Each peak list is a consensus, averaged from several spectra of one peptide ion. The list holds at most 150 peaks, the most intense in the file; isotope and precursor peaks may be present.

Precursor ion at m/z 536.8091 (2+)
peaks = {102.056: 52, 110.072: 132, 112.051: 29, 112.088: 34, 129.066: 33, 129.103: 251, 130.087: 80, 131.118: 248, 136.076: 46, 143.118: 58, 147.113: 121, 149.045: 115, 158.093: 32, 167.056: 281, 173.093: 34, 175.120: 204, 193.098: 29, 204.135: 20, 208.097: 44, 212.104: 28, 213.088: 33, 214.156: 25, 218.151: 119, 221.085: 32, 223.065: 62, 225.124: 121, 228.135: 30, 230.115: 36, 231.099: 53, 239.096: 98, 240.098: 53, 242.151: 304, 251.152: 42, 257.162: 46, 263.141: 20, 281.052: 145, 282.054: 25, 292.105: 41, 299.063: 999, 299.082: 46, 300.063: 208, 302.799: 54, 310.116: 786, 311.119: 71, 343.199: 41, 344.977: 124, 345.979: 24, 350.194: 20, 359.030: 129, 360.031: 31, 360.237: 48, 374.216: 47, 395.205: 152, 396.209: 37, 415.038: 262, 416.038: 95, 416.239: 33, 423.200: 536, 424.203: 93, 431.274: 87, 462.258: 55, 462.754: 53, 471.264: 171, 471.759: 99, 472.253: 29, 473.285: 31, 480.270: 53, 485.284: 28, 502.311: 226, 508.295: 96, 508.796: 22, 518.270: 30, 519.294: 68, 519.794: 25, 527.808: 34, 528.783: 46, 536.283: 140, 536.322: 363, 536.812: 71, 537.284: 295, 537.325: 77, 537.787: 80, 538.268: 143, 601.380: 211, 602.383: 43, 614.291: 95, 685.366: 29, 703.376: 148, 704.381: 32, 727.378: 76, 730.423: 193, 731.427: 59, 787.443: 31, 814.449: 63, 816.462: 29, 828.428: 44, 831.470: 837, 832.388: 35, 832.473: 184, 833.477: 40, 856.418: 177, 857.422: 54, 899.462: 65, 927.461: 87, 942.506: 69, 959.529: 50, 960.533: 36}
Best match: IQTEVAAGRK (99%)
Calculated mass: 1071.6037 Da
Cleavages seen: 8 of 9
Peaks accounted for:
831.470	y8
242.151	b2
129.103	y1-H2O
502.311	y5
601.380	y6
730.423	y7
832.473	y8 iso1
471.264	y9-H2O^2
225.124	b2-NH3
147.113	y1
471.759	y9-NH3^2
431.274	y4
130.087	y1-NH3
536.812	parent^2
942.506	y9-NH3
814.449	y8-NH3
731.427	y7 iso1
480.270	y9^2
102.056	E immonium
959.529	y9
360.237	y3
602.383	y6 iso1
343.199	b3
833.477	y8 iso2
960.533	y9 iso1
527.808	parent-H2O^2
112.088	R-NH3 immonium
416.239	y8^2
472.253	y9-NH3^2 iso1
485.284	y5-NH3
214.156	a2

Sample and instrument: The origin of the sample is Escherichia coli. How were the ions fragmented? By HCD.